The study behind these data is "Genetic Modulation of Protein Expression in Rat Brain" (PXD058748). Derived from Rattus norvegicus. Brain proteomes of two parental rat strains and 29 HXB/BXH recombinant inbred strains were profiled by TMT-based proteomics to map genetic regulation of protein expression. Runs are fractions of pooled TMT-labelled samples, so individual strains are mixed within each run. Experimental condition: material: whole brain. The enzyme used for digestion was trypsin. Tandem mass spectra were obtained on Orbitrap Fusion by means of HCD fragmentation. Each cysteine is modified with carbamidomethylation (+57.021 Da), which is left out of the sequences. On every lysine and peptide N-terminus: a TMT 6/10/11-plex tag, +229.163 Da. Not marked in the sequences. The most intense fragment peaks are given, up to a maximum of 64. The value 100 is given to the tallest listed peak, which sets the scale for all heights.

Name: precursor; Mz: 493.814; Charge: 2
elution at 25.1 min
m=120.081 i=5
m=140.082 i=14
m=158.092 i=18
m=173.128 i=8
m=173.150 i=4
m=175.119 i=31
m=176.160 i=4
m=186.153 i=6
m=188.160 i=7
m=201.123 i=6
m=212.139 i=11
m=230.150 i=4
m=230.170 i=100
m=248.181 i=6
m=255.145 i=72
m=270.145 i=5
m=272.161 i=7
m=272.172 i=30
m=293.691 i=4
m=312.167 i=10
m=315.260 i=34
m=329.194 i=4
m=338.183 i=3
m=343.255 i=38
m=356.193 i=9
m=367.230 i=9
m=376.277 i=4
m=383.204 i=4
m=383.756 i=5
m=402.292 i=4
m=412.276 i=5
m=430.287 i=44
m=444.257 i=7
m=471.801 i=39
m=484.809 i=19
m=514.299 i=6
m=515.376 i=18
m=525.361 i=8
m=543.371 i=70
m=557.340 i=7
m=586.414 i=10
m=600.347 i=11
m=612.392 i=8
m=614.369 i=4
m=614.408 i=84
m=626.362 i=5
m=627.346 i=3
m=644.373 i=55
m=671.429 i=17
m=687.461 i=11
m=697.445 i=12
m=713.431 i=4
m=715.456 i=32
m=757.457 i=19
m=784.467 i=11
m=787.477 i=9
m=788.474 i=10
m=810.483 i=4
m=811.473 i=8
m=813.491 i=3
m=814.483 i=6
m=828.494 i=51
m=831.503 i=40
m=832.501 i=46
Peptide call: ISLATPR
Confidence: firm
Runners-up: none in contention
PTMs: only the fixed ones | Calculated mass: 985.6123 Da | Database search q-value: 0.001 | Observed mass: 985.613 Da
Ion assignments: 158.092 is y1-NH3; 173.128 is internal SL-CO; 175.119 is y1; 201.123 is internal SL; 230.170 is tag ion; 255.145 is y2-NH3; 270.145 is internal ATP; 272.161 is internal SLA; 272.172 is y2; 315.260 is a1; 343.255 is b1; 356.193 is y3-NH3; 402.292 is a2; 412.276 is b2-H2O; 430.287 is b2; 444.257 is y4; 484.809 is precursor-H2O^2; 515.376 is a3; 525.361 is b3-H2O; 543.371 is b3; 557.340 is y5; 586.414 is a4; 614.408 is b4; 626.362 is y6-H2O; 627.346 is y6-NH3; 644.373 is y6; 687.461 is a5; 697.445 is b5-H2O; 715.456 is b5